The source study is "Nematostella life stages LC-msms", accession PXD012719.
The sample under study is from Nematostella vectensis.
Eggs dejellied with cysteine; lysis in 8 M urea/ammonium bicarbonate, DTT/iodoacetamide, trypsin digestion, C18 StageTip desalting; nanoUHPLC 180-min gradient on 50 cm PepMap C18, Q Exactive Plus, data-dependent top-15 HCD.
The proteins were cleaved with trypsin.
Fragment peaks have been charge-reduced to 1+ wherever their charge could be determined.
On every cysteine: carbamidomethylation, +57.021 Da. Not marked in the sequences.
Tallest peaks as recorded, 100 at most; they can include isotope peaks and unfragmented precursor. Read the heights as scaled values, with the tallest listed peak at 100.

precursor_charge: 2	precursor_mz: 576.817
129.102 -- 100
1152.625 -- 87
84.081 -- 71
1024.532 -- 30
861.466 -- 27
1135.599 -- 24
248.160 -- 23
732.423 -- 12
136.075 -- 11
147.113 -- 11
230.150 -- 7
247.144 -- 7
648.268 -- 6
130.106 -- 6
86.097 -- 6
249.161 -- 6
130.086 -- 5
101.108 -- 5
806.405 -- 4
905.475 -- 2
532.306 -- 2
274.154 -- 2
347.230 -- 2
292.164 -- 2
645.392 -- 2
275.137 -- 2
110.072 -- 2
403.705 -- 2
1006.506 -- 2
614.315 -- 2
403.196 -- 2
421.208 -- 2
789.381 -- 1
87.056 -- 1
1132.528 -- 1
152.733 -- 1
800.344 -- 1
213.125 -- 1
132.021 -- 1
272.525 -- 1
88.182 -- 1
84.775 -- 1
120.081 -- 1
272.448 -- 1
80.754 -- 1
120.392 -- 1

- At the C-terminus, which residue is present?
  Lysine, K.

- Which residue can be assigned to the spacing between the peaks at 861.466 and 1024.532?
  A gap of 163.066 fits tyrosine (Y), residue mass 163.063.

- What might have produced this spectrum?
  - KYESINAVTK: 0.99

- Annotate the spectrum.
  147.113: y1, 248.160: y2, 347.230: y3, 532.306: y5, 645.392: y6, 732.423: y7, 861.466: y8, 1024.532: y9, 292.164: b2, 421.208: b3, 806.405: b7, 403.705: b7^2+, 905.475: b8, 129.102: y1-18, 130.086: y1-17, 230.150: y2-18, 274.154: b2-18, 275.137: b2-17, 403.196: b3-18, 789.381: b7-17, 101.108: a1, 1152.625: precursor, 84.081: immonium K-17, 86.097: immonium L/I, 87.056: immonium N, 136.075: immonium Y, 130.106: y1-18 13C, 249.161: y2 13C

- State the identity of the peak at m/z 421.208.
  For m/z 421.208, the assignment is b3: the first 3 residues (KYE), charge 1+.